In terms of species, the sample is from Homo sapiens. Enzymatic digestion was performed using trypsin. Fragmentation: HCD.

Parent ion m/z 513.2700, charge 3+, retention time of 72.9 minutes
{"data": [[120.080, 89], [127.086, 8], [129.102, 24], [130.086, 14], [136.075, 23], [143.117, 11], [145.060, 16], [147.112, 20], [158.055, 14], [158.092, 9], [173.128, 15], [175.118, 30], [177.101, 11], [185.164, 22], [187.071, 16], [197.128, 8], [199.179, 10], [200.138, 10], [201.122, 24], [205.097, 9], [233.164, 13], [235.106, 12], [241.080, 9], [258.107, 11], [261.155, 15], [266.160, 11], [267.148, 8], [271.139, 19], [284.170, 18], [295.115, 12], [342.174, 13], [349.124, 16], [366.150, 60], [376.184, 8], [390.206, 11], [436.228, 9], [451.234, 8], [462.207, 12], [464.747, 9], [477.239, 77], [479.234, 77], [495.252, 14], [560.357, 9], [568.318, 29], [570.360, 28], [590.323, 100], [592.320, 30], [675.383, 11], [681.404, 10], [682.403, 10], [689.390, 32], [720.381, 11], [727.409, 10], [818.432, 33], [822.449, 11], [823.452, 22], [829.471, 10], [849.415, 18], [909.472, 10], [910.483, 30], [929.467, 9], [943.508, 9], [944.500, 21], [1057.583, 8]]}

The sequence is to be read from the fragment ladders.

Precursor m/z 513.2700, charge 3+, neutral mass 1536.788 Da.

Beginning at water plus a proton (19.018), read the y ions from the C-terminus:
y1 175.118: +156.100 = R
y3 390.206: +215.088 = a gap consistent with N + T, or Q + S
y4 477.239: +87.033 = S
y5 590.323: +113.084 = L/I
y6 689.390: +99.067 = V
y7 818.432: +129.042 = E
How far from the last y ion to MH+? 719.36 = an unassigned stretch

Here is the b series, read from the N-terminus and starting from a proton (1.007):
b2 295.115: +294.108 = a gap consistent with F + M(+15.99), or M + Y
b3 366.150: +71.035 = A
b4 479.234: +113.084 = L/I
b5 592.320: +113.086 = L/I
b6 720.381: +128.061 = Q
b7 849.415: +129.034 = E

What the steps support is <294.108>ALLQEVLS<215.088>R; they leave the rest open. L stands for leucine or isoleucine, which have the same mass.

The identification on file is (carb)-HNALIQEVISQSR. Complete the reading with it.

(carb)-HN weighs 294.108, for the gap of 294.108.
QS weighs 215.091, for the gap of 215.088.
Peptide mass: 1536.801 Da (calculated).

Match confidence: 0.99
Peak annotations: 158.092 is y1-17; 173.128 is internal IS-28; 175.118 is y1; 201.122 is internal IS; 258.107 is internal QE; 295.115 is b2; 349.124 is b3-17; 366.150 is b3; 390.206 is y3; 462.207 is b4-17; 464.747 is y8-18^2; 477.239 is y4; 479.234 is b4; 590.323 is y5; 592.320 is b5; 689.390 is y6; 720.381 is b6; 818.432 is y7; 849.415 is b7; 929.467 is y8-17